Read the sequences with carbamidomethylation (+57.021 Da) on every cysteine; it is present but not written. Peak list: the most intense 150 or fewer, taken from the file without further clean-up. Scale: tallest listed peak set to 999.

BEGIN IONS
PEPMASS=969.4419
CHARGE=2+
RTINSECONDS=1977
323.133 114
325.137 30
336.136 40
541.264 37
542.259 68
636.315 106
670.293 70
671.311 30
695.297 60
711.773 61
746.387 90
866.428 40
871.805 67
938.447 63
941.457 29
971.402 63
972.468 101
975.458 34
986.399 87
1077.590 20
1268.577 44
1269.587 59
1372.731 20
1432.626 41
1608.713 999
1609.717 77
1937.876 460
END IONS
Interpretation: SLEPGGEPVSADYESLCK (90%)
Molecular formula: C82H128N20O32S
Explained intensity: 65%
Cleavages seen: 5 of 17
Residues whose order the peaks leave open: S1-E3, P4-G6, P8-V9, S10-Y13, E14-K18
Annotation: 541.26 -> b6 | 636.32 -> y5 | 670.29 -> b7 | 866.43 -> b9 | 1268.58 -> y11 | 1269.59 -> y11 13C | 1608.71 -> y15 | 1609.72 -> y15 13C | 1937.88 -> precursor

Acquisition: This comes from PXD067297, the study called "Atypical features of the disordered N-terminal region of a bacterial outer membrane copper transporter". The sample was taken from Caulobacter vibrioides NA1000. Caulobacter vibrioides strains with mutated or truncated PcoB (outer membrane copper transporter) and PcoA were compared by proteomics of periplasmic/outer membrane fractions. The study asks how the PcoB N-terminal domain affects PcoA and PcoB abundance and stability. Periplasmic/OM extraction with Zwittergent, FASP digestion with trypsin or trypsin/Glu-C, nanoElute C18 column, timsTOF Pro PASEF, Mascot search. Conditions of this sample: strain: NA1000; medium: PYE. The protein sample was treated with trypsin for digestion. MS/MS acquired on timsTOF Pro.